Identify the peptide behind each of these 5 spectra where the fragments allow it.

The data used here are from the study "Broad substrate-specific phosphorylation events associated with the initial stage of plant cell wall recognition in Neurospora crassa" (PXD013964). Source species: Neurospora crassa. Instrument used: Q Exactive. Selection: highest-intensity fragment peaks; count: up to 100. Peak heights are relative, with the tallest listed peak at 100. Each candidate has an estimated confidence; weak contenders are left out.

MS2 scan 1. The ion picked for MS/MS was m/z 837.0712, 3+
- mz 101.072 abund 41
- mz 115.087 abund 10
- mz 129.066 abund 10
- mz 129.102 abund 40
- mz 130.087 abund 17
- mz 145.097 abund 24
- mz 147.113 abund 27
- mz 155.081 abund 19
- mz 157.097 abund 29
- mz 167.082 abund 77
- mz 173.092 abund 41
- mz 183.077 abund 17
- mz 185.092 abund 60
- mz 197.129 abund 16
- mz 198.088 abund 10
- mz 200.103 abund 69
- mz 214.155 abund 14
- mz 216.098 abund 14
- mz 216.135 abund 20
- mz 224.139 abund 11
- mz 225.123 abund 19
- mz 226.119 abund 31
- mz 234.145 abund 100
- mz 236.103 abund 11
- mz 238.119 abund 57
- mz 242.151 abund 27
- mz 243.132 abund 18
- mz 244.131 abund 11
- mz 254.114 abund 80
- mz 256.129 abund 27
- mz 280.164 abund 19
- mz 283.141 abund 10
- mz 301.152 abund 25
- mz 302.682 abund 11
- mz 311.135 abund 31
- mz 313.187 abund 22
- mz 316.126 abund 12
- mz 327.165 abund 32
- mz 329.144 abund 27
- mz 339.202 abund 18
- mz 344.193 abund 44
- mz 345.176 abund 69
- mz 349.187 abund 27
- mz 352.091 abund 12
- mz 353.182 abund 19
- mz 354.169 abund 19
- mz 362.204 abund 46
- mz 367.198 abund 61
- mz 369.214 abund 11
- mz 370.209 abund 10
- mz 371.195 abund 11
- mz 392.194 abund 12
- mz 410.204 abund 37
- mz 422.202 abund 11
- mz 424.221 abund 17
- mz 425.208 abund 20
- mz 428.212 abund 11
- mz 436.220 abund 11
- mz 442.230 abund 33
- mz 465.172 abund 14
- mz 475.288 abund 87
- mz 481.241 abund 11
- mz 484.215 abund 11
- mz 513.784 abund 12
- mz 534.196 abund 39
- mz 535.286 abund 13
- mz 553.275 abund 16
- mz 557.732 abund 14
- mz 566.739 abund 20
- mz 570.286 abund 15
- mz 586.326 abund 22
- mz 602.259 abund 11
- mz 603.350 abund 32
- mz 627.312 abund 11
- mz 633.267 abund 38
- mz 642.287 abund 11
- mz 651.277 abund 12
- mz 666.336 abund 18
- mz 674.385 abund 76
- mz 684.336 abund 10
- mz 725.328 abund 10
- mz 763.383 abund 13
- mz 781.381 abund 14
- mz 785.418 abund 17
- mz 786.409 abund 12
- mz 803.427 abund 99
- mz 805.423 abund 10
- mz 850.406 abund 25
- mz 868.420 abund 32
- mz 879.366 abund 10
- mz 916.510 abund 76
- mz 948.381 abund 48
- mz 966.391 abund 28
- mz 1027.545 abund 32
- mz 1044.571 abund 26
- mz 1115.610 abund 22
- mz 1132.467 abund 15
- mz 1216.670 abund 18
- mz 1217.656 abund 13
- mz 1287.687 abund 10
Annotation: none
Proposed peptides: no peptide assigned
Measured neutral mass: 2508.192 Da

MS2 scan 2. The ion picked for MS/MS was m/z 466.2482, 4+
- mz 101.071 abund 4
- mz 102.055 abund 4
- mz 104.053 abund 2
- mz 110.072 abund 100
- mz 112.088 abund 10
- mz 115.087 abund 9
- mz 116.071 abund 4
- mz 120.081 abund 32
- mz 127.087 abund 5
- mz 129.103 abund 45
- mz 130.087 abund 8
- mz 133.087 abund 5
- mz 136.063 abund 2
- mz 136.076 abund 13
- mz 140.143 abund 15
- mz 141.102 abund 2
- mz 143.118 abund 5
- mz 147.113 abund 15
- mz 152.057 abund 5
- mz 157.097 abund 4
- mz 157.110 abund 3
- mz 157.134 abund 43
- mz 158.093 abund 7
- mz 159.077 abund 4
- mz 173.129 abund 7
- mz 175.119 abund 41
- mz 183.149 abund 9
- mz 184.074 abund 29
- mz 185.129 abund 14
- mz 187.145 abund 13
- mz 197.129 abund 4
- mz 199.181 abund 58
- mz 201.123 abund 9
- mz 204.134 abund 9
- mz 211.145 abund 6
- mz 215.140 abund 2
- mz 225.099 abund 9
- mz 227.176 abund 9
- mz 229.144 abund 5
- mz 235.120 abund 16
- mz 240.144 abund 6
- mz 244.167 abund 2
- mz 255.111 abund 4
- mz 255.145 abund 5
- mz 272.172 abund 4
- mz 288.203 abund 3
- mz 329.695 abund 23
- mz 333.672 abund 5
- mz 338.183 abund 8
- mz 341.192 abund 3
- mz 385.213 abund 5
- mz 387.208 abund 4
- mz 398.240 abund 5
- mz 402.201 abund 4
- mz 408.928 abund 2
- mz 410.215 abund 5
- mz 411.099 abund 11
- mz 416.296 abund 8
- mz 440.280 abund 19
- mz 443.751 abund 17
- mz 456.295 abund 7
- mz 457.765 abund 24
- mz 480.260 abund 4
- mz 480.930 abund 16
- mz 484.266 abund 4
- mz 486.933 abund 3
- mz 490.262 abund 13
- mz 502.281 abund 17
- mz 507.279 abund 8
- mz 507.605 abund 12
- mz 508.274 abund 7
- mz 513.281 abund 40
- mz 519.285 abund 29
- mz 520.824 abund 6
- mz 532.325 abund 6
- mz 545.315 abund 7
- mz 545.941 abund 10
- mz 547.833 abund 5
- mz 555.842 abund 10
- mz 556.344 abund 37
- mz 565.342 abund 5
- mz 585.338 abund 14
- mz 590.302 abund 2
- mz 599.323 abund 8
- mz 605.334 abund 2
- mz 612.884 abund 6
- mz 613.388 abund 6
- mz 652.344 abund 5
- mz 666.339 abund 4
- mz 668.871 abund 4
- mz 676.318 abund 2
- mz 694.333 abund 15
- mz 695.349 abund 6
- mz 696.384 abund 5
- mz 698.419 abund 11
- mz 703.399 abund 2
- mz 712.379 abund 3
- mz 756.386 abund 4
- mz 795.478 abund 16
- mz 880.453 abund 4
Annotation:
- y1+ +R, 175.119
- y4+ +PVM, 502.281
- y5++ +R, 329.695
- y6++ +D, 387.208
- y7++ +I, 443.751
- y8++ +E, 508.274
- y13+++, 545.941
- b2+ +LI, 227.176
- y1-H2O+, 157.110
- y1-NH3+, 158.093
- y4-H2O+, 484.266
- y6-NH3+, 756.386
- y10-H3PO4++, 599.323
- a2+, 199.181
- immonium E, 102.055
- immonium M, 104.053
- immonium R-NH3, 112.088
Proposed peptides:
1) LIPSRS[+79.9663]LEIDRPVMR 80%
2) LIPS[+79.9663]RSLEIDRPVMR 20%
These differ only in where the modification sits.
Measured neutral mass: 1860.964 Da

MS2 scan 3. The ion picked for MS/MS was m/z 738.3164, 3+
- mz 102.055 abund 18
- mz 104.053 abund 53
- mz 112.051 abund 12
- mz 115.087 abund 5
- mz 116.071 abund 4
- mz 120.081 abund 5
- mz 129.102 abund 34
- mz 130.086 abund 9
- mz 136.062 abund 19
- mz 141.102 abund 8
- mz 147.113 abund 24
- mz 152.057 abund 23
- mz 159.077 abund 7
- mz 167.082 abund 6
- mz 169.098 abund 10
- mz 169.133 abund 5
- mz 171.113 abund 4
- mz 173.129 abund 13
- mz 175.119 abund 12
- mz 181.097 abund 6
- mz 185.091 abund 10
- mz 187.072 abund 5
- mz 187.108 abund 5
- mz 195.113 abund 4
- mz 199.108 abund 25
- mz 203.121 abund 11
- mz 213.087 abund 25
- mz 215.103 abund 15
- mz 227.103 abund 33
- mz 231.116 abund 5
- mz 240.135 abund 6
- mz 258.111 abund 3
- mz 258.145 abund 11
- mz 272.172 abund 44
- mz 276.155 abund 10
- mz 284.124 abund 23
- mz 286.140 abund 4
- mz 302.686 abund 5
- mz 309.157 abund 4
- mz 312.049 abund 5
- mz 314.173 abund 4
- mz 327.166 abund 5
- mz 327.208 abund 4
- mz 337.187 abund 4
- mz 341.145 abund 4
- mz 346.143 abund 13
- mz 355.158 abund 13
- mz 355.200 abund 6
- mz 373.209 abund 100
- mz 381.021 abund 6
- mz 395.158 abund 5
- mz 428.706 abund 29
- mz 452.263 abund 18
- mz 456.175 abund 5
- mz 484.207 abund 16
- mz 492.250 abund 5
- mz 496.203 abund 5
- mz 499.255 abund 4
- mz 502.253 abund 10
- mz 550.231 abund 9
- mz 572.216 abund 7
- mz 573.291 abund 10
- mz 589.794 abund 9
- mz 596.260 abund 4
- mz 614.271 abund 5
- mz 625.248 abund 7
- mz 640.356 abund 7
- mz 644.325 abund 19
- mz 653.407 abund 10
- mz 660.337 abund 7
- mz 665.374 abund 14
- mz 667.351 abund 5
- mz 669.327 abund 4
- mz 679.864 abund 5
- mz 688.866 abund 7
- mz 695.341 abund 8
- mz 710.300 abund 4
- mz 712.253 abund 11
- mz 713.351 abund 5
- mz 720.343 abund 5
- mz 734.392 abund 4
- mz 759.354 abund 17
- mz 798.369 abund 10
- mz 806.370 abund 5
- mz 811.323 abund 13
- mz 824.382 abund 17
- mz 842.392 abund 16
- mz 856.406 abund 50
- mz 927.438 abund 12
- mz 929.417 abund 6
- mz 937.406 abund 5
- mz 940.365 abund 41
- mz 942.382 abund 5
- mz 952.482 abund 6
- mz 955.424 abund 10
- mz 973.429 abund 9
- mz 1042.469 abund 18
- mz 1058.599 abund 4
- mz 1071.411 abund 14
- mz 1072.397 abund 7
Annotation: none
Proposed peptides: unidentified
Measured neutral mass: 2211.927 Da

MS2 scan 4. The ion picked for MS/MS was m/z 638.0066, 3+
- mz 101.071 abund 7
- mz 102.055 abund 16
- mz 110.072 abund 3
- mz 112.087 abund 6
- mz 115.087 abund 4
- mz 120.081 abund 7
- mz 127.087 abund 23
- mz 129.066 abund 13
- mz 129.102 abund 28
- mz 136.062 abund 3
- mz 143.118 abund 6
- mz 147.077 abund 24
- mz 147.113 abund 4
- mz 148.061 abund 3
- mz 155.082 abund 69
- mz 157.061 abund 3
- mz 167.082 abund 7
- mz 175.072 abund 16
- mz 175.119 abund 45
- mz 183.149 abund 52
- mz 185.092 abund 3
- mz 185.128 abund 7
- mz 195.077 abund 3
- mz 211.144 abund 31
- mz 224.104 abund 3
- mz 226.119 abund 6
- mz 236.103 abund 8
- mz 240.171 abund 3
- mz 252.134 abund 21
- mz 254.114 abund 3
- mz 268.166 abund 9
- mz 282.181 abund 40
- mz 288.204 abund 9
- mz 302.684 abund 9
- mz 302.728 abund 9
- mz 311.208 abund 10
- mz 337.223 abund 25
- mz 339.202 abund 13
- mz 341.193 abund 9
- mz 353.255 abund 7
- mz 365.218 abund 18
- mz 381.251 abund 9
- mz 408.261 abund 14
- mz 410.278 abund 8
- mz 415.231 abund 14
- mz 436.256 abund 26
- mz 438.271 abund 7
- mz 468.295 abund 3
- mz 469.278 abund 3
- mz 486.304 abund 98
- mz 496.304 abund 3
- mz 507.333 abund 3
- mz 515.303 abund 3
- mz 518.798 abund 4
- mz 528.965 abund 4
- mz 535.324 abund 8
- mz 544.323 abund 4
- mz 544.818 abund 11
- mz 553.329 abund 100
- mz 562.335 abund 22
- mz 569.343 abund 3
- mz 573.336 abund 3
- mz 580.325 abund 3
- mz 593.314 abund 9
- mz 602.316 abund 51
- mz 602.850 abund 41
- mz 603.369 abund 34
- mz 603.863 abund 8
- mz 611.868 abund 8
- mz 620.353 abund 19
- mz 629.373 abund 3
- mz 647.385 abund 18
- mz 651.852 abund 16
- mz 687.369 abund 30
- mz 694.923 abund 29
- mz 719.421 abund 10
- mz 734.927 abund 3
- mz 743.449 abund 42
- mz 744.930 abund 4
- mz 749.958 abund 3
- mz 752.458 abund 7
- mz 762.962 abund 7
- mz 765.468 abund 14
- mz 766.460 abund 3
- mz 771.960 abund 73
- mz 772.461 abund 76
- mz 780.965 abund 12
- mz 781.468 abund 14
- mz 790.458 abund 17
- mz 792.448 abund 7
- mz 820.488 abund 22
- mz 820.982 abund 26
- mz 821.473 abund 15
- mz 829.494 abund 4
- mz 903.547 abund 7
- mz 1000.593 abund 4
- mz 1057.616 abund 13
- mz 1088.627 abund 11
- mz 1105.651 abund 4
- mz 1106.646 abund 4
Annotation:
- y1+ +R, 175.119
- y2+ +L, 288.204
- y4+ +PT, 486.304
- y10++, 602.316
- y11++ +V, 651.852
- y12++ +A, 687.369
- b2+ +SS, 175.072
- y4-H2O+, 468.295
- y4-NH3+, 469.278
- y5-H3PO4+, 569.343
- y7-H3PO4+, 765.468
- y10-H3PO4+, 1105.651
- y10-H3PO4++, 553.329
- y10-H2O++, 593.314
- y13-H3PO4++, 694.923
- y14-H3PO4++, 743.449
- y15-H3PO4++, 771.960
- b2-H2O+, 157.061
- b3-H2O+, 254.114
- a2+, 147.077
- PG-CO internal, 127.087
- PG internal, 155.082
- SP-H2O internal, 167.082
- PL-CO internal, 183.149
- SP internal, 185.092
- LA internal, 185.128
- PL internal, 211.144
- PGP internal, 252.134
- GPL internal, 268.166
- PLA internal, 282.181
- GPLA internal, 339.202
- PSR internal, 341.193
- PGPL internal, 365.218
- PLAV internal, 381.251
- PGPLA internal, 436.256
- PGPLAV internal, 535.324
- immonium R-NH3, 112.087
- y7-H3PO4+ 13C, 766.460
- y15-H3PO4++ 13C, 772.461
- y10-H3PO4+ 13C, 1106.646
Proposed peptides:
1) SSPGPLAVPSRPVT[+79.9663]PTLR 95%
2) SSPGPLAVPS[+79.9663]RPVTPTLR 5%
These differ only in where the modification sits.
Chemical formula: C81H139N24O27P
Theoretical neutral mass: 1910.9979 Da
Mass error: +0.0 ppm
Measured neutral mass: 1910.998 Da

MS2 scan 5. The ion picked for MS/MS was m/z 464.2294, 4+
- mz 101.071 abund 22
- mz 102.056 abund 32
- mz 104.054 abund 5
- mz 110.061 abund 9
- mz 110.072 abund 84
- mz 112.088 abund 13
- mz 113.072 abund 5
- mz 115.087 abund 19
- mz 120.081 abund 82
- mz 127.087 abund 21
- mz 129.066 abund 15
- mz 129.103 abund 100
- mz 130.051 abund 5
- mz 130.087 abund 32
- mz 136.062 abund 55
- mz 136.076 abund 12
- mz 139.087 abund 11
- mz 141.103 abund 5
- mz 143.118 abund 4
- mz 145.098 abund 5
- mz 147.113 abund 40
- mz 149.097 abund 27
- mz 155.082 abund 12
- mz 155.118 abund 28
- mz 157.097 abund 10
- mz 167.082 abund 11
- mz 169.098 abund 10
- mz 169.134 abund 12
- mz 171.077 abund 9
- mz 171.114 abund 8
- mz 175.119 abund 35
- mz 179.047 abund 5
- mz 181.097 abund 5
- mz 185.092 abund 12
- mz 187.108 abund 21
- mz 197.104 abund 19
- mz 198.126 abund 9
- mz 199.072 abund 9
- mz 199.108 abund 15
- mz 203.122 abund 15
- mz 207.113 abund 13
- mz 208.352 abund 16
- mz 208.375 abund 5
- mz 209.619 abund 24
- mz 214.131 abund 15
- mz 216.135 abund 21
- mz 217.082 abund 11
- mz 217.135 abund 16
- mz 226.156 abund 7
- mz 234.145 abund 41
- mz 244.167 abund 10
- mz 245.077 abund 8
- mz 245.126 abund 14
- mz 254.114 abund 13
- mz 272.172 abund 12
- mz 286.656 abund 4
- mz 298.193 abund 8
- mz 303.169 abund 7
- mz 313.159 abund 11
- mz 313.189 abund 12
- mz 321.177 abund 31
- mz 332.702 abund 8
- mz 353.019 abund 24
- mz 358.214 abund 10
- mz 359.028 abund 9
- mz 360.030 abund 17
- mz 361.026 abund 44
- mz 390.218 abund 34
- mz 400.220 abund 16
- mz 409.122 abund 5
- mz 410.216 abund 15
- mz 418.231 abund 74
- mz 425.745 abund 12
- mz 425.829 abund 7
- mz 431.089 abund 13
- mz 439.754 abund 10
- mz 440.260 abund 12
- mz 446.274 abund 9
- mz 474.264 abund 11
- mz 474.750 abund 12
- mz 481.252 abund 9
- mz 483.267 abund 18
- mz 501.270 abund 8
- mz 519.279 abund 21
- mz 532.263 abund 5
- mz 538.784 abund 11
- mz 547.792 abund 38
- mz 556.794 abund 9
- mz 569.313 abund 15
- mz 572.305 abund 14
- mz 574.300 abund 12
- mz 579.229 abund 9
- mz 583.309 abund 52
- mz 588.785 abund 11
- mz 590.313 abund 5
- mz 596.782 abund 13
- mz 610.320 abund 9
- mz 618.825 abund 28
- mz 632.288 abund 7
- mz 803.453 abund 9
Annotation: none
Proposed peptides: unassigned
Measured neutral mass: 1852.888 Da